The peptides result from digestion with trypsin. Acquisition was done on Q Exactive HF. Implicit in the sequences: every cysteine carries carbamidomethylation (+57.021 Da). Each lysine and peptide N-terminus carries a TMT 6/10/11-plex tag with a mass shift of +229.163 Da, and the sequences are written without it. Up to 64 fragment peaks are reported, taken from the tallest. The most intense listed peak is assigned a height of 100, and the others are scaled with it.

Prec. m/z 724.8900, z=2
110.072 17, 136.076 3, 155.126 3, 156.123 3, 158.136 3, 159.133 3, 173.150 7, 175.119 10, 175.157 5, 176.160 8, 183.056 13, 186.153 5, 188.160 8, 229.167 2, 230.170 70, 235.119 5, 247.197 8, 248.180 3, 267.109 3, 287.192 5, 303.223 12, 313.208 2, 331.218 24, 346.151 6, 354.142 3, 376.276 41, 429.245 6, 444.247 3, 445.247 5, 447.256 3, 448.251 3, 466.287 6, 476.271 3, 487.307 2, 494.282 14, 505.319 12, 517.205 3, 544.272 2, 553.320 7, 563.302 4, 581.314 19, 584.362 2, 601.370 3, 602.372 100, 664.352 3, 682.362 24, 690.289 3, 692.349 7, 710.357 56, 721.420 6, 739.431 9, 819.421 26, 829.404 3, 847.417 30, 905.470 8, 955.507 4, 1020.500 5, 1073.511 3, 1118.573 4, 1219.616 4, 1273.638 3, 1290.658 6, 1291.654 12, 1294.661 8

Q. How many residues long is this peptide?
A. 8 amino acid residues.

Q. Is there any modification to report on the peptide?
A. Negative.

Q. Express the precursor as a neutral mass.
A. In daltons, 1447.765, from (m/z − 1.00728) × 2.

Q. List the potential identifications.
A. TYSEHPEK (90%)

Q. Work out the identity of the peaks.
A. 110.072 -> H immonium | 136.076 -> Y immonium | 230.170 -> cleaved tag | 235.119 -> int. HP | 267.109 -> int. EH | 303.223 -> a1 | 331.218 -> b1 | 354.142 -> int. SEH | 376.276 -> y1 | 466.287 -> a2 | 476.271 -> b2-H2O | 487.307 -> y2-H2O | 494.282 -> b2 | 505.319 -> y2 | 517.205 -> int. YSEH | 553.320 -> a3 | 563.302 -> b3-H2O | 581.314 -> b3 | 584.362 -> y3-H2O | 602.372 -> y3 | 682.362 -> a4 | 692.349 -> b4-H2O | 710.357 -> b4 | 721.420 -> y4-H2O | 739.431 -> y4 | 819.421 -> a5 | 829.404 -> b5-H2O | 847.417 -> b5 | 955.507 -> y6 | 1073.511 -> b7 | 1118.573 -> y7

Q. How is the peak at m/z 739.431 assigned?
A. m/z: 739.431 | Ion: y4 | Description: the last 4 residues (HPEK), charge 1+

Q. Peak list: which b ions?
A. b1, b2, b3, b4, b5 and b7.